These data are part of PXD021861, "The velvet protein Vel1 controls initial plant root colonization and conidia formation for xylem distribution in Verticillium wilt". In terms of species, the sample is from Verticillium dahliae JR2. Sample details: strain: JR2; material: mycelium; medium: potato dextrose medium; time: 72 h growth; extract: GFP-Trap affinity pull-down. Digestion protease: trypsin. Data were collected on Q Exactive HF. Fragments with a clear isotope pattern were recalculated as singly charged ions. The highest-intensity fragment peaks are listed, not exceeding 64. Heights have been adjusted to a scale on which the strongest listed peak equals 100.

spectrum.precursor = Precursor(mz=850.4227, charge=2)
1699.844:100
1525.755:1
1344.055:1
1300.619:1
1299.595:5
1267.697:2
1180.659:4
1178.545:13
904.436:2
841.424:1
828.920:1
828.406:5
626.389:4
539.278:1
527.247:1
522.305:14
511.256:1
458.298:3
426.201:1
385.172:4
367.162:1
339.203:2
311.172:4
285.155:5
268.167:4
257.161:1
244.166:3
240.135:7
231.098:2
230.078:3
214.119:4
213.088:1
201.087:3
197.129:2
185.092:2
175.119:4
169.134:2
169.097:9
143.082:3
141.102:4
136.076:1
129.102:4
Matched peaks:
136.076	immonium Y
143.082	b2
175.119	y1
214.119	b3
257.161	a4
268.167	AVP internal
285.155	b4
339.203	AAVP internal
522.305	y4
841.424	prec-18^2
1178.545	b13
1299.595	y12-17
1699.844	prec
Candidate: AAAAVPGTPTGFDLYAR + a sodium ion in place of a proton (+21.982 Da) (site open), 0.35
Measured neutral mass: 1698.831 Da